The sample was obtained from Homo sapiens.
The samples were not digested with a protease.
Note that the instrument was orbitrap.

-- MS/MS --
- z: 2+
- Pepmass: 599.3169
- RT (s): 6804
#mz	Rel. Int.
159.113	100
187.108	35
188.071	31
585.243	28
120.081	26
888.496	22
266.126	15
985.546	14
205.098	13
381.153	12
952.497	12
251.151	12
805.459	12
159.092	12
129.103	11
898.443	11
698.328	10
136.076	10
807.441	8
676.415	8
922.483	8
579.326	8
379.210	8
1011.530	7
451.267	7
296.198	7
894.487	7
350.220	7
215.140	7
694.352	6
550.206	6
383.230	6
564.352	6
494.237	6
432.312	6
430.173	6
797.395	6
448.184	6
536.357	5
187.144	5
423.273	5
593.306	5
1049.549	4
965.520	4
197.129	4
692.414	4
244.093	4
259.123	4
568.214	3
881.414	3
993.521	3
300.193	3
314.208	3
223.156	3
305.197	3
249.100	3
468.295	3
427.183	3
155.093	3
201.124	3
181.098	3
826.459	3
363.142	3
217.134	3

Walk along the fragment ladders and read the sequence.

The precursor sits at m/z 599.3169 with charge 2+, so the neutral mass is 1196.619 Da.

Reading from the C-terminal end, the y series starts at water plus a proton (19.018):
y1 205.098: +186.080 = W
y3 448.184: +243.086 = a gap, perhaps D + Q, or E + N, or G + W
y4 585.243: +137.059 = H
y5 698.328: +113.085 = L/I
y6 797.395: +99.067 = V
y7 898.443: +101.048 = T
y8 1011.530: +113.087 = L/I
Last y -> MH+ (whole peptide): 186.10 = a gap, perhaps W, or S + V

Take a proton (1.007) as the start and read the b series from the N-terminus:
b2 187.108: +186.101 = a gap, perhaps S + V
b3 300.193: +113.085 = L/I

These singly charged ions give only part of the sequence: <gap 186.101>LTVLH<gap 243.086>W. Leu and Ile weigh the same, so both are written L.

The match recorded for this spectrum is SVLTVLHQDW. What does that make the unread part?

SV accounts for the 186.101 gap (calc. 186.100).
QD accounts for the 243.086 gap (calc. 243.086).
Total: 1196.619 Da calculated, 1196.619 Da from the precursor.

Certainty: 0.99
Fragment annotation: 205.10 y_1 +W, 448.18 y_3 +QD, 585.24 y_4 +H, 698.33 y_5 +L, 797.40 y_6 +V, 898.44 y_7 +T, 1011.53 y_8 +L, 187.11 b_2 +SV, 300.19 b_3 +L, 430.17 y_3-H2O, 568.21 y_4-NH3, 881.41 y_7-NH3, 383.23 b_4-H2O, 159.11 a_2, 187.14 internal LT-CO, 197.13 internal LT-H2O, 201.12 internal TV, 215.14 internal LT, 223.16 internal LH-CO, 244.09 internal QD, 251.15 internal LH, 266.13 internal HQ, 296.20 internal VLT-H2O, 314.21 internal VLT, 350.22 internal VLH, 379.21 internal LHQ, 381.15 internal HQD, 451.27 internal TVLH, 494.24 internal LHQD, 159.09 imm W